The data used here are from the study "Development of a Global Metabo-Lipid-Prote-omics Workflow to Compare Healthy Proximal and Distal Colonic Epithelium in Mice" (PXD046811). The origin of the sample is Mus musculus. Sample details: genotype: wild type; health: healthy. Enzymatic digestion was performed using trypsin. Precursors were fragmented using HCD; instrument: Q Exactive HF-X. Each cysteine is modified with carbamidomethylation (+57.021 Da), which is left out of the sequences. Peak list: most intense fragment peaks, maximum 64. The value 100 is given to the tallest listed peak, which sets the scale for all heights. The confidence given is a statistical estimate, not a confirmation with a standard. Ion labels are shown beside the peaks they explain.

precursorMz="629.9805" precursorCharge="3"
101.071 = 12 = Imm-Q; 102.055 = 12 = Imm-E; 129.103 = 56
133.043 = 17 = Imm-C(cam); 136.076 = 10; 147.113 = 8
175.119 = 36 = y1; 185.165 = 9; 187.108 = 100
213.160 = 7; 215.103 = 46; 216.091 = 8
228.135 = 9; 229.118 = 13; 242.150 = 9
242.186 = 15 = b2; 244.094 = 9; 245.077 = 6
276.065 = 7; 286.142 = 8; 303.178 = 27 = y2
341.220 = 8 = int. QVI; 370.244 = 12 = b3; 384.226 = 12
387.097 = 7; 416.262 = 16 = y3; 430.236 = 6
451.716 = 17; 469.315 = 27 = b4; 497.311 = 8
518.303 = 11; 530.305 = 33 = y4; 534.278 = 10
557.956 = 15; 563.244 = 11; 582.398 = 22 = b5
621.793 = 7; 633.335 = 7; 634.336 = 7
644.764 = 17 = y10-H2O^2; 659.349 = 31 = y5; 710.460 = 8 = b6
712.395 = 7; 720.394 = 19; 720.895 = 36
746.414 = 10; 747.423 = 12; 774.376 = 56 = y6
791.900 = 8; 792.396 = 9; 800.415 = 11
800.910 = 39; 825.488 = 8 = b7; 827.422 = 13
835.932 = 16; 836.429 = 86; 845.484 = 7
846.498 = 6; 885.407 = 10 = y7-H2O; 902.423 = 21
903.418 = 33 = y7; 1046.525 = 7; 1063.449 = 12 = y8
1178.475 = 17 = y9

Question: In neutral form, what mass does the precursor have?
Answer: The neutral mass is 1886.920 Da, from (m/z − 1.00728) × 3.

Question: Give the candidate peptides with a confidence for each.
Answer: {"LKQVIQDCEDENIQR": "near certain, 99%"}
Looks chimeric with: DVACGANHTLVLDSQKR (3+, m/z 628.65): b2 215.103, b3 286.142, y4 518.303, y5 633.335, y6 746.414, y7 845.484